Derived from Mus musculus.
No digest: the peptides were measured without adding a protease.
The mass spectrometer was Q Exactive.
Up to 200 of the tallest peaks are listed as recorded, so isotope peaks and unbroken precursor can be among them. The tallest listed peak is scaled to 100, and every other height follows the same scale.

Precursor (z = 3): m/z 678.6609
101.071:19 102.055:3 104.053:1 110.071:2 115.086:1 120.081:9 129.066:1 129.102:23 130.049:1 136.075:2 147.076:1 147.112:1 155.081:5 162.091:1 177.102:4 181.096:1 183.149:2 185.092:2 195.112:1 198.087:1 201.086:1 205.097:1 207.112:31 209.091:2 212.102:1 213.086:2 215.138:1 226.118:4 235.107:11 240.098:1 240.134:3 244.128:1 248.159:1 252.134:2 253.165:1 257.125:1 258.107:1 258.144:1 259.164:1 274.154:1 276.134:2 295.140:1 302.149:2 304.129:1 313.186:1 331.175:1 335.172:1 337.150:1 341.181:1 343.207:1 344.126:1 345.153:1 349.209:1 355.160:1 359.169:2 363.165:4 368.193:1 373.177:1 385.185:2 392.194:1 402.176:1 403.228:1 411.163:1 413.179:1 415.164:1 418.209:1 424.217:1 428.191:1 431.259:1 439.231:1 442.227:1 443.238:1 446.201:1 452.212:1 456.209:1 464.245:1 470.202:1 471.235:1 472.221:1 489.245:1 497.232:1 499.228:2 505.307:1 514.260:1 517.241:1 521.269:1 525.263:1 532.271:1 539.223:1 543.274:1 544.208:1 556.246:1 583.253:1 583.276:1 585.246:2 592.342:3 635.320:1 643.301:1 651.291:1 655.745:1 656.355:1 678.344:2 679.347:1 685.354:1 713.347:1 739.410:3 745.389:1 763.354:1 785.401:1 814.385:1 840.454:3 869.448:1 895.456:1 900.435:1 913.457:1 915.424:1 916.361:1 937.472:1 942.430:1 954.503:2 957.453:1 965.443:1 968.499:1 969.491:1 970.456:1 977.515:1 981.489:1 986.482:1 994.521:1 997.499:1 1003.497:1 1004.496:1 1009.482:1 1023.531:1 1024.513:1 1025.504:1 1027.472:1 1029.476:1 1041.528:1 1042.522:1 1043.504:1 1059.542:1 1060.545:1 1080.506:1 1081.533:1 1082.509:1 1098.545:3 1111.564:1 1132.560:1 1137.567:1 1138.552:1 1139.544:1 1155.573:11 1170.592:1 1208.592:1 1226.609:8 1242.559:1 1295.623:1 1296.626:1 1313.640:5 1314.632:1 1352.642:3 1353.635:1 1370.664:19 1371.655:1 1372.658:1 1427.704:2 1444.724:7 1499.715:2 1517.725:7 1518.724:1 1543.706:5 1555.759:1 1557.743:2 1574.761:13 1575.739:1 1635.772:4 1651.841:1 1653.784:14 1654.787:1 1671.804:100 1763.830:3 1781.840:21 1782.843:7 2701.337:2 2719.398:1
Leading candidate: SFQPGFGSAGGSNTFSRTTK (prob. 0.99)
Calculated monoisotopic mass: 2032.9603 Da | Precursor mass error: +0.3 ppm | Taxon: Mus musculus | Observed mass: 2032.961 Da | Order not shown by the fragments: S1-F2
Fragment matches: 101.071 [immonium Q] | 120.081 [immonium F] | 129.066 [internal AG] | 129.102 [y1-18] | 147.112 [y1] | 155.081 [internal PG] | 177.102 [internal GF-28] | 205.097 [internal GF] | 207.112 [a2] | 226.118 [internal QP] | 235.107 [b2] | 248.159 [y2] | 276.134 [internal FQ] | 302.149 [internal PGF] | 335.172 [a3] | 345.153 [b3-18] | 349.209 [y3] | 359.169 [internal PGFG] | 363.165 [b3] | 446.201 [internal PGFGS] | 489.245 [a5] | 499.228 [b5-18] | 505.307 [y4] | 517.241 [b5] | 521.269 [y9^2+] | 592.342 [y5] | 739.410 [y6] | 840.454 [y7] | 900.435 [y18^2+] | 937.472 [y8-17] | 954.503 [y8] | 1041.528 [y9] | 1081.533 [y10-17] | 1098.545 [y10] | 1137.567 [y11-18] | 1138.552 [y11-17] | 1155.573 [y11] | 1208.592 [y12-18] | 1226.609 [y12] | 1295.623 [y13-18] | 1296.626 [y13-18 13C] | 1313.640 [y13] | 1314.632 [y13 13C] | 1352.642 [y14-18] | 1353.635 [y14-18 13C] | 1370.664 [y14] | 1371.655 [y14 13C] | 1372.658 [y14 13C2] | 1499.715 [y15-18] | 1517.725 [y15] | 1518.724 [y15 13C] | 1574.761 [y16] | 1653.784 [y17-18] | 1654.787 [y17-18 13C] | 1671.804 [y17] | 1781.840 [y18-18] | 1782.843 [y18-18 13C]